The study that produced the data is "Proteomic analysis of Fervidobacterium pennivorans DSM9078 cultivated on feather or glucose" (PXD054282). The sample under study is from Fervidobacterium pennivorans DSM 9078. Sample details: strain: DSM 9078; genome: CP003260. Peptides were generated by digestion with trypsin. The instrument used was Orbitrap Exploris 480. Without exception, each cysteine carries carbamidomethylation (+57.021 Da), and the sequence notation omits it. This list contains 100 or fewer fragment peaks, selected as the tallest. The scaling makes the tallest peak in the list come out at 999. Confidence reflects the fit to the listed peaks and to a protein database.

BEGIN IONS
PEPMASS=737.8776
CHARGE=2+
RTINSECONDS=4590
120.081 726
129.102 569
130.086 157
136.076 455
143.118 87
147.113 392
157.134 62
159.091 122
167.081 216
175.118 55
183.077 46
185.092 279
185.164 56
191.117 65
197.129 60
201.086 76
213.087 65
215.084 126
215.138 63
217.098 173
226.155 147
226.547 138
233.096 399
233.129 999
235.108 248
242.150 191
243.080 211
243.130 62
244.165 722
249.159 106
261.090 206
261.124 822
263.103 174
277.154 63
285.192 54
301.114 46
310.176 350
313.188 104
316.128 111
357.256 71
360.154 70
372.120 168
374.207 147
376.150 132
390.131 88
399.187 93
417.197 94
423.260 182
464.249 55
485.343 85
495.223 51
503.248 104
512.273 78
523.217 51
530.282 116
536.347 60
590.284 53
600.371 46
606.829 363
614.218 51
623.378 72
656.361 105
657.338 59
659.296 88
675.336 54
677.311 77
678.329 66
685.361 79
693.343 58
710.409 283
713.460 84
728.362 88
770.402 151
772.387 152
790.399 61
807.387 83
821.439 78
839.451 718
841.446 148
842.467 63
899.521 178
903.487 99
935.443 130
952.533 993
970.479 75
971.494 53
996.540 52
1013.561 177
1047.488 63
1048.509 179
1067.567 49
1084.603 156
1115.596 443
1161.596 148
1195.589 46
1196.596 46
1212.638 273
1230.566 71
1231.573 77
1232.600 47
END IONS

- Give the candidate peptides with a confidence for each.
  FDPYIESSIIYK (0.99)

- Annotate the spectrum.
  {"952.533": "y8", "120.081": "imm. F", "839.451": "y7", "129.102": "y1-H2O", "136.076": "imm. Y", "1115.596": "y9", "147.113": "y1", "606.829": "y10++", "310.176": "y2", "710.409": "y6", "1212.638": "y10", "235.108": "a2", "423.260": "y3", "263.103": "b2", "130.086": "y1-NH3", "374.207": "int. PYI", "376.150": "int. DPY", "503.248": "int. PYIE", "417.197": "int. IESS", "821.439": "y7-H2O", "677.311": "int. PYIESS", "623.378": "y5", "360.154": "b3", "536.347": "y4", "590.284": "int. PYIES", "523.217": "b4", "495.223": "a4"}

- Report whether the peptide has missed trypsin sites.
  None were missed.